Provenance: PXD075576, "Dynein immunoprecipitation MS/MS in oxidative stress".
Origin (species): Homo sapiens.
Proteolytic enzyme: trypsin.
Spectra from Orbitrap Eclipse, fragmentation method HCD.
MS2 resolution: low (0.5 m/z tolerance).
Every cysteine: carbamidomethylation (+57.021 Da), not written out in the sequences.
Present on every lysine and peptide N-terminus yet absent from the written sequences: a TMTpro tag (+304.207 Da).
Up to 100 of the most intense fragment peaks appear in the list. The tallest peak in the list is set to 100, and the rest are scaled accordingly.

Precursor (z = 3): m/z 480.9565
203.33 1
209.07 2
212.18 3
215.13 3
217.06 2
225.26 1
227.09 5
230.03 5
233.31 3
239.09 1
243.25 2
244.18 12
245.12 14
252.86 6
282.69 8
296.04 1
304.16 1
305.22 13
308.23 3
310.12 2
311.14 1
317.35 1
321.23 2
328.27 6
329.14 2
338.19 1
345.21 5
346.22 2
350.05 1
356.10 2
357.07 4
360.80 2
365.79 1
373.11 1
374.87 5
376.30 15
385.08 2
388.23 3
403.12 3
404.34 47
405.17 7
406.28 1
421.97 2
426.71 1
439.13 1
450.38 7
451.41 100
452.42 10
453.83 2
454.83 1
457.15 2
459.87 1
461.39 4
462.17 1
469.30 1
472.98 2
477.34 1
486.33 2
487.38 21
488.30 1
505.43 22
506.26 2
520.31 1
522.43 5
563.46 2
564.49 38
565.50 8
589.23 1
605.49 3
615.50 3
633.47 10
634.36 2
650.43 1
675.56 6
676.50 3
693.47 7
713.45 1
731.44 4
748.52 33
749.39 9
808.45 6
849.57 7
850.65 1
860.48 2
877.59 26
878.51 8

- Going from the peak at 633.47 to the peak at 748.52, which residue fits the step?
  The gap amounts to 115.05; the matching residue is aspartate (D) at residue mass 115.03.

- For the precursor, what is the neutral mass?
  Multiplying (m/z − 1.00728) by 3 gives a neutral mass of 1439.848 Da.

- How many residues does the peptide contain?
  The peptide is 7 residues long.

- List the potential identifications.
  VTQDELK (99%)

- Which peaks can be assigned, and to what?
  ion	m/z
y1	451.41
b1	404.34
y2	564.49
b4	748.52
b5	877.59
b2	505.43
a1	376.30
b3	633.47
y1 isotope	452.42
b4 isotope	749.39
b5 isotope	878.51
y2 isotope	565.50
b1 isotope	405.17
y3	693.47
y4	808.45
b4++	374.87
a3	605.49
b2 isotope	506.26
b3 isotope	634.36